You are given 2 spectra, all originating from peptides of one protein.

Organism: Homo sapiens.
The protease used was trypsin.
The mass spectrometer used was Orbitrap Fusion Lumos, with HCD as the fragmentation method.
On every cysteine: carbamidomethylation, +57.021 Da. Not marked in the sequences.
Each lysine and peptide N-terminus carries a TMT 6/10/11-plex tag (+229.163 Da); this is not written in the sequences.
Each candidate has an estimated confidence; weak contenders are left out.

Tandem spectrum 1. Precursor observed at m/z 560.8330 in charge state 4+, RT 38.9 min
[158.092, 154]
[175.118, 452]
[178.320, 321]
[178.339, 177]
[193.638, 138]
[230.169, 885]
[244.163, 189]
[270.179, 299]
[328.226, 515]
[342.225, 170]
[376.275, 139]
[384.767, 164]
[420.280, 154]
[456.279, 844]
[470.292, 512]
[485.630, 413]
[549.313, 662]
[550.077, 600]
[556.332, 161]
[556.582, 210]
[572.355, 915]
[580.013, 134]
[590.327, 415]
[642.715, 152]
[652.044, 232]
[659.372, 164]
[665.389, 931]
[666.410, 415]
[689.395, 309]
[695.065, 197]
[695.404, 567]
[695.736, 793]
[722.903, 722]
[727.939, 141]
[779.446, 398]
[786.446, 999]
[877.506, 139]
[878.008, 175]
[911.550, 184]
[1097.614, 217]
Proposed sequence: RTPVIDADKPVSSQLR
Chance of being right: 0.99
Ion assignments: y(7) 786.446, y(10)++ 665.389, y(8)++ 572.355, tag ion 230.169, b(6)++ 456.279, y(11)++ 722.903, b(8)++ 549.313, b(2)-NH3 470.292, y(1) 175.118, b(4)-NH3 666.410, y(5) 590.327, b(9)+++ 485.630, y(12)++ 779.446, y(6) 689.395, b(8) 1097.614, p-NH3++++ 556.582, b(2)++ 244.163, b(6) 911.550, y(14)++ M+1 878.008, b(4)++ 342.225, p-H2O++++ 556.332, y(1)-NH3 158.092, b(9)++ 727.939, y(14)++ 877.506, b(1)++ 193.638, b(12)+++ 580.013

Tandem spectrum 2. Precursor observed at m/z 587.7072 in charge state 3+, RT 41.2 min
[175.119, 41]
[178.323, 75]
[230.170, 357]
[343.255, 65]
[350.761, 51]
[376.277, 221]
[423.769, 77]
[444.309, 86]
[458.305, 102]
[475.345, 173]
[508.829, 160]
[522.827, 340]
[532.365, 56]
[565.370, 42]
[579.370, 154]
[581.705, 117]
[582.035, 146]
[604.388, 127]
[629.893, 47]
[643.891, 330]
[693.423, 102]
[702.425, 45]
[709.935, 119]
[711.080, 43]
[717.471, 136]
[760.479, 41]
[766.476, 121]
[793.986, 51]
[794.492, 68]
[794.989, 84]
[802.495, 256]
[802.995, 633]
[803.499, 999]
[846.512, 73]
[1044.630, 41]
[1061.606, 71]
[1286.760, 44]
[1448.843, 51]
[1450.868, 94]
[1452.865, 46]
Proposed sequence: IKSQELEVK
Chance of being right: 0.99
Ion assignments: tag ion 230.170, b(5)++ 522.827, b(7)++ 643.891, y(1) 376.277, y(2) 475.345, b(6)++ 579.370, p-NH3+++ 582.035, y(4) 717.471, y(3) 604.388, y(8)++ 709.935, p-H2O+++ 581.705, b(4)++ 458.305, b(8)++ 693.423, y(5) 846.512, y(7) 1061.606, b(1) 343.255, b(2)++ 350.761

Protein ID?
Cytoplasmic dynein 1 heavy chain 1 (DYNC1H1, Q14204).